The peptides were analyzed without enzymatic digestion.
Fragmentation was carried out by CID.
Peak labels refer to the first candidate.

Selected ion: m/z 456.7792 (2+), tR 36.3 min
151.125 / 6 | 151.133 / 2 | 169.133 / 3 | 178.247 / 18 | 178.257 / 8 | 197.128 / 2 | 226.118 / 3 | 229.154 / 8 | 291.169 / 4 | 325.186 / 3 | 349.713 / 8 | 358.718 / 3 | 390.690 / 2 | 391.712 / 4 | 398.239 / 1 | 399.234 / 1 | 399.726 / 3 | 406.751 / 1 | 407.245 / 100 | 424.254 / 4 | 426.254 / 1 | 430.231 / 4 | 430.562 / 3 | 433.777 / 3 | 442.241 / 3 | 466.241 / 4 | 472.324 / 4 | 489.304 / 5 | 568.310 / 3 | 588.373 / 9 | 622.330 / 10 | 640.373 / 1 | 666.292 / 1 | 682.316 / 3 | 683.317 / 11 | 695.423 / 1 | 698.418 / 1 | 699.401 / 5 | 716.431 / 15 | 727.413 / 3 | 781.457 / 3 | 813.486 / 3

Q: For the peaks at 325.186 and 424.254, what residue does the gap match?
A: gap=99.068; residue=valine (V); residue mass=99.068

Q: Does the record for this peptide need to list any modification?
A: Nope.

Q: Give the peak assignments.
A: 169.133 (a2) | 197.128 (b2) | 226.118 (int(PQ)) | 325.186 (b3) | 349.713 (y7-H2O++) | 358.718 (y7++) | 398.239 (y8-H2O++) | 407.245 (y8++) | 424.254 (b4) | 489.304 (y5) | 588.373 (y6) | 698.418 (y7-H2O) | 699.401 (y7-NH3) | 716.431 (y7) | 781.457 (b8) | 813.486 (y8)

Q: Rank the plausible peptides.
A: VPQVKASAL (confidence 0.99)

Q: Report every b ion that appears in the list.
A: b2, b3, b4 and b8.

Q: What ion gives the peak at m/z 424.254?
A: m/z 424.254 = b4; the first 4 residues (VPQV), charge 1+.

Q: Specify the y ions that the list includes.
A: y5, y6, y7 and y8.

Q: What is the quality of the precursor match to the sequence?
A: Theory gives m/z 456.7793; the error is then -0.2 ppm.